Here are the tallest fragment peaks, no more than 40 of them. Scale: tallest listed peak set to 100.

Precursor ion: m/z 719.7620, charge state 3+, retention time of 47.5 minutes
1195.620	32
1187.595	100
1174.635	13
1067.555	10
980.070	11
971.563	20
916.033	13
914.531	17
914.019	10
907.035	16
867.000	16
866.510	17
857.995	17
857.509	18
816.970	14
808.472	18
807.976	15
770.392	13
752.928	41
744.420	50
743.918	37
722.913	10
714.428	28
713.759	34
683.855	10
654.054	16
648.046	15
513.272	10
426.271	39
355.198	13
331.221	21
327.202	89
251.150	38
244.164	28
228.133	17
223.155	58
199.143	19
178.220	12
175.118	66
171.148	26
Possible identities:
1) VVQVVKPHTPLIRFPDRR 0.90
Modifications: none; Theoretical neutral mass: 2156.2695 Da; Share of listed intensity explained: 58%; Bonds covered: 7 of 17; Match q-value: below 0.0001; Neutral mass: 2156.264 Da
Peak assignments:
1195.620	32 (?)
1187.595	100 (?)
1174.635	13 (?)
1067.555	10 (?)
980.070	11 (y16++)
971.563	20 (b9-NH3)
916.033	13 (y15++)
914.531	17 (?)
914.019	10 (b16++)
907.035	16 (y15-H2O++)
867.000	16 (?)
866.510	17 (y14++)
857.995	17 (y14-NH3++)
857.509	18 (y14-H2O++)
816.970	14 (y13++)
808.472	18 (y13-NH3++)
807.976	15 (y13-H2O++)
770.392	13 (?)
752.928	41 (y12++)
744.420	50 (y12-NH3++)
743.918	37 (y12-H2O++)
722.913	10 (?)
714.428	28 (?)
713.759	34 (precursor-H2O+++)
683.855	10 (?)
654.054	16 (?)
648.046	15 (?)
513.272	10 (?)
426.271	39 (b4)
355.198	13 (?)
331.221	21 (y2)
327.202	89 (b3)
251.150	38 (?)
244.164	28 (?)
228.133	17 (int. VQ)
223.155	58 (?)
199.143	19 (b2)
178.220	12 (?)
175.118	66 (y1)
171.148	26 (a2)

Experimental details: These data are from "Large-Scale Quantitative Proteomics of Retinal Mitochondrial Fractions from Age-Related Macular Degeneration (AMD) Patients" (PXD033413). Organism of origin: Homo sapiens. The sample: material: retinal pigment epithelium, organelle-enriched fraction; clinical group: no AMD (Minnesota Grading System stage 1). Proteolysis: trypsin. Acquisition was done on Orbitrap Fusion Lumos.